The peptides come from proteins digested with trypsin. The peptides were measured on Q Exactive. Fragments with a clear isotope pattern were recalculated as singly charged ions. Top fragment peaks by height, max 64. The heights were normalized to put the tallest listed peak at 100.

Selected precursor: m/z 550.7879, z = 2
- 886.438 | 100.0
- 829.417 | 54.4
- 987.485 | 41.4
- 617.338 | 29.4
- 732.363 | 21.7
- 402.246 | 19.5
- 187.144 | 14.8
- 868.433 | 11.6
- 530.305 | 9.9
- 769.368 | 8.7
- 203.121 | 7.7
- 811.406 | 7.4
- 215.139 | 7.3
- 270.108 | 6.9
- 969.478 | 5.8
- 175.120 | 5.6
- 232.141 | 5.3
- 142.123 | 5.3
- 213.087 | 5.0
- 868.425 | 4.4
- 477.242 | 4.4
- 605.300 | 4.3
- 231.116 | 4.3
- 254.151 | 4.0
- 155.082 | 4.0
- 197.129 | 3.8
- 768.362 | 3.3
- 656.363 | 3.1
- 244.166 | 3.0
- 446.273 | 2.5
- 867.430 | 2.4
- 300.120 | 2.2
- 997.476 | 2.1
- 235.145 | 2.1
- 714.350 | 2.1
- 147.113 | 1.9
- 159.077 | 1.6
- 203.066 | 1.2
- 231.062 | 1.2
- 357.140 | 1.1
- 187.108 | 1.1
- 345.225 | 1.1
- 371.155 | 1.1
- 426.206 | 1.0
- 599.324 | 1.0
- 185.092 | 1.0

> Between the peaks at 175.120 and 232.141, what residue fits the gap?
The observed gap, 57.021, agrees with the residue mass of glycine (G), 57.021.

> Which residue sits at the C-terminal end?
R, arginine.

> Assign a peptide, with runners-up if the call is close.
ITGPDSQGLGR, 0.99

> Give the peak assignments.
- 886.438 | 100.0 [y9]
- 829.417 | 54.4 [y8]
- 987.485 | 41.4 [y10]
- 617.338 | 29.4 [y6]
- 732.363 | 21.7 [y7]
- 402.246 | 19.5 [y4]
- 187.144 | 14.8 [a2]
- 868.433 | 11.6 [unassigned]
- 530.305 | 9.9 [y5]
- 769.368 | 8.7 [unassigned]
- 203.121 | 7.7 [unassigned]
- 811.406 | 7.4 [y8-H2O]
- 215.139 | 7.3 [b2]
- 270.108 | 6.9 [int GPD]
- 969.478 | 5.8 [y10-H2O]
- 175.120 | 5.6 [y1]
- 232.141 | 5.3 [y2]
- 142.123 | 5.3 [unassigned]
- 213.087 | 5.0 [int PD]
- 868.425 | 4.4 [y9-H2O]
- 477.242 | 4.4 [unassigned]
- 605.300 | 4.3 [unassigned]
- 231.116 | 4.3 [unassigned]
- 254.151 | 4.0 [b3-H2O]
- 155.082 | 4.0 [int GP]
- 197.129 | 3.8 [b2-H2O]
- 768.362 | 3.3 [unassigned]
- 656.363 | 3.1 [unassigned]
- 244.166 | 3.0 [a3]
- 446.273 | 2.5 [unassigned]
- 867.430 | 2.4 [unassigned]
- 300.120 | 2.2 [int PDS]
- 997.476 | 2.1 [unassigned]
- 235.145 | 2.1 [unassigned]
- 714.350 | 2.1 [y7-H2O]
- 147.113 | 1.9 [unassigned]
- 159.077 | 1.6 [int TG]
- 203.066 | 1.2 [int DS]
- 231.062 | 1.2 [unassigned]
- 357.140 | 1.1 [int GPDS]
- 187.108 | 1.1 [unassigned]
- 345.225 | 1.1 [y3]
- 371.155 | 1.1 [int TGPD]
- 426.206 | 1.0 [unassigned]
- 599.324 | 1.0 [y6-H2O]
- 185.092 | 1.0 [int PD-CO]